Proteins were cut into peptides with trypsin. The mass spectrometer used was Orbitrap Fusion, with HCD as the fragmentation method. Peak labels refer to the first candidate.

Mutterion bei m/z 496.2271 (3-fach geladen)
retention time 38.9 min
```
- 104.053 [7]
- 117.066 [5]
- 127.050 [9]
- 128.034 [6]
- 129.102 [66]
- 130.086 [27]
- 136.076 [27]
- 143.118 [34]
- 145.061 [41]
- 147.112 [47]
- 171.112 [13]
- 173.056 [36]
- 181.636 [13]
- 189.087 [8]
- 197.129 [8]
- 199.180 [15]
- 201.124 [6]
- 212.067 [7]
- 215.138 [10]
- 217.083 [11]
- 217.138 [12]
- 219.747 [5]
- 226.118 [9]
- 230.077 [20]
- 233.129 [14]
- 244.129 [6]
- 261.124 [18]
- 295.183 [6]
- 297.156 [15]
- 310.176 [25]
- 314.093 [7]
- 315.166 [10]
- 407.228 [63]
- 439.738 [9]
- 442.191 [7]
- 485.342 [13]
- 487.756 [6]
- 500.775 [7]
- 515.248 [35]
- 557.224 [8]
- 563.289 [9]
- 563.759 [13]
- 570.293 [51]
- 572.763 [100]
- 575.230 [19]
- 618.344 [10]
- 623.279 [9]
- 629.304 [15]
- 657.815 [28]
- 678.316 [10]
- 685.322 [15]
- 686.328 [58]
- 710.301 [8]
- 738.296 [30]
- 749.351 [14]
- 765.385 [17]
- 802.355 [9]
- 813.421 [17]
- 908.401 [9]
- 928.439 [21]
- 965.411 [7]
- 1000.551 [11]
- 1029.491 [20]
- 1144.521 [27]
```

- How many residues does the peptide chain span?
  It has 13 residues.

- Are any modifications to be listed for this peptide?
  Yes; deamidation on N1.

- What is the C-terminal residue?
  That is lysine (K).

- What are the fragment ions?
  y9^2	572.763
y1-H2O	129.102
y3	407.228
y12^2	686.328
y4	570.293
y1	147.112
a2	145.061
b2	173.056
y8^2	515.248
internal GI-CO	143.118
y11^2	657.815
y9	1144.521
y1-NH3	130.086
Y immonium	136.076
y2	310.176
y7	928.439
b3	230.077
y8	1029.491
internal YP	261.124
y6	813.421
y5	685.322
y10^2	629.304
internal YP-CO	233.129
y9-H2O^2	563.759
internal GI	171.112
internal DT	217.083
b8	802.355
internal DT-CO	189.087
b3-H2O	212.067
internal DK	244.129

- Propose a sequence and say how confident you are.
  N(deam)GGIDTDKDYPYK - secure

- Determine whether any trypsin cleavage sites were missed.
  1, located after K8.

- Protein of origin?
  Cysteine proteinase RD21A (RD21A, P43297), residues 215 to 227; number of other genes with the same peptide: 2.

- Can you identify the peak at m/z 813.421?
  Peak m/z 813.421 -> y6: the last 6 residues (KDYPYK), charge 1+.

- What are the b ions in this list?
  b2, b3 and b8.